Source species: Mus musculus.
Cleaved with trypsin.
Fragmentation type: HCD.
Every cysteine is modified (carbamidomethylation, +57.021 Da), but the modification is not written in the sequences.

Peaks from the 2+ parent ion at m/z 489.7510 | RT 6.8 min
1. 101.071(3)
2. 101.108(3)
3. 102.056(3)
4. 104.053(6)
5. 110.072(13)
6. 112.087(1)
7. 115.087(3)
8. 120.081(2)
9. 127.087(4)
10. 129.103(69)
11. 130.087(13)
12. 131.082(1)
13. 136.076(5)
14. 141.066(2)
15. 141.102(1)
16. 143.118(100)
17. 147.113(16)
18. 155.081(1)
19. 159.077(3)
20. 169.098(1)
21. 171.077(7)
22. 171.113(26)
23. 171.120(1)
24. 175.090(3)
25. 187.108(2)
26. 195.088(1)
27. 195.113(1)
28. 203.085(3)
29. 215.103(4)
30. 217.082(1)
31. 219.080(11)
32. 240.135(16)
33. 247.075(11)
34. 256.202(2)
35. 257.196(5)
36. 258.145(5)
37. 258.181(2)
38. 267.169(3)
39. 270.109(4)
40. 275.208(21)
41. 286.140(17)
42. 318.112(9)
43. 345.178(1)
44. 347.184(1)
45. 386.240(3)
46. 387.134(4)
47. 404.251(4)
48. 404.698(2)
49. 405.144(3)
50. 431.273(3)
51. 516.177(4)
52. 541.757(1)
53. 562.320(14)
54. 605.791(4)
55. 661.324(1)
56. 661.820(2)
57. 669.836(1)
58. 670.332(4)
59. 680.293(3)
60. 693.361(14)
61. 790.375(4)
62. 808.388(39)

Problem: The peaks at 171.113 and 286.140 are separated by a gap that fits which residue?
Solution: The spacing comes out at 115.027. That corresponds to aspartate (D), residue mass 115.027.

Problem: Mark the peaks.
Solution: y1 147.113, y2 275.208, y3 404.251, y5 562.320, y6 693.361, y6²⁺ 347.184, y7 808.388, y7²⁺ 404.698, b2 171.113, b3 286.140, y1-H2O 129.103, y1-NH3 130.087, y2-H2O 257.196, y2-NH3 258.181, y3-H2O 386.240, y7-H2O 790.375, a2 143.118, a3 258.145, int AS-CO 131.082, int AS-H2O 141.066, int AS 159.077, int MA-CO 175.090, int VD-CO 187.108, int MA 203.085, int VD 215.103, int SE 217.082, int DM-CO 219.080, int DM 247.075, int DMA 318.112, int SEK 345.178, int DMAS 405.144, K immonium 101.108, E immonium 102.056, M immonium 104.053

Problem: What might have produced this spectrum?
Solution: AVDMASEKK 99%

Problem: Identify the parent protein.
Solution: SAP domain-containing ribonucleoprotein (Sarnp, Q9D1J3), residues 81 to 89.

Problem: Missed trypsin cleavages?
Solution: The missed-cleavage count is 1, with no cut after K8.

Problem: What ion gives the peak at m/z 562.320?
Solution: m/z 562.320 = y5; the last 5 residues (ASEKK), charge 1+.

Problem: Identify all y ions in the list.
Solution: y1, y2, y3, y5, y6 and y7.